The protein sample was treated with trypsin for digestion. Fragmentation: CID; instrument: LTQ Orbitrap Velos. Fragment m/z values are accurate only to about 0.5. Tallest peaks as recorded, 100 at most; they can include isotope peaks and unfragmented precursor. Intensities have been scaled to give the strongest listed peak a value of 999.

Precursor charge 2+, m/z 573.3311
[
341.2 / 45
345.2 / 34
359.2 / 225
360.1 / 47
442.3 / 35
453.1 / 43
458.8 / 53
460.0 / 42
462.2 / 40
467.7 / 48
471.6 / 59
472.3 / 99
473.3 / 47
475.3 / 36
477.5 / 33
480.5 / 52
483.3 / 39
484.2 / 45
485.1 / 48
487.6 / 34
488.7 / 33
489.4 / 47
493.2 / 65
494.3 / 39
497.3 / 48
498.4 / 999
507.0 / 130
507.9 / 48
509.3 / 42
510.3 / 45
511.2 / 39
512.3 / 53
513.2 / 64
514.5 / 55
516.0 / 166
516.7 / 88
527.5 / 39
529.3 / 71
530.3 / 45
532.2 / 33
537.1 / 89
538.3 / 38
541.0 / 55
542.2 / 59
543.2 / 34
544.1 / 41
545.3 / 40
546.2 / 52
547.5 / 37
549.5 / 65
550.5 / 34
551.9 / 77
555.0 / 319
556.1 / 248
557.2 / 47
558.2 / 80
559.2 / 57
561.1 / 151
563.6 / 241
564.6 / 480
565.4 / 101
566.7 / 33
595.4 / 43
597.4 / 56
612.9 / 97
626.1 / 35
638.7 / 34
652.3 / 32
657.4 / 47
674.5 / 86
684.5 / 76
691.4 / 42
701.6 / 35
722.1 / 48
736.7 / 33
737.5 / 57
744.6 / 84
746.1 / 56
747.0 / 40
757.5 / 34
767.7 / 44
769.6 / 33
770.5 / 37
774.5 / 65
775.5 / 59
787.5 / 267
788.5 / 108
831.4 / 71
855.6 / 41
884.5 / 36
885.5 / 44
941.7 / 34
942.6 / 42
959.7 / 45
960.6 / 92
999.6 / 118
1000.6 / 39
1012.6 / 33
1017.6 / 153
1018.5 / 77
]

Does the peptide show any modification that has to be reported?
No, there is none to report.

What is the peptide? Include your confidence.
KGEFIVLPDK (confidence 99%)

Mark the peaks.
341.2: y3-H2O
359.2: y3
360.1: y3 iso1
462.2: b4
472.3: y4
564.6: precursor-H2O++
657.4: b6-NH3
674.5: b6
684.5: y6
787.5: b7
788.5: b7 iso1
884.5: b8
960.6: y8
999.6: b9
1017.6: y9
1018.5: y9 iso1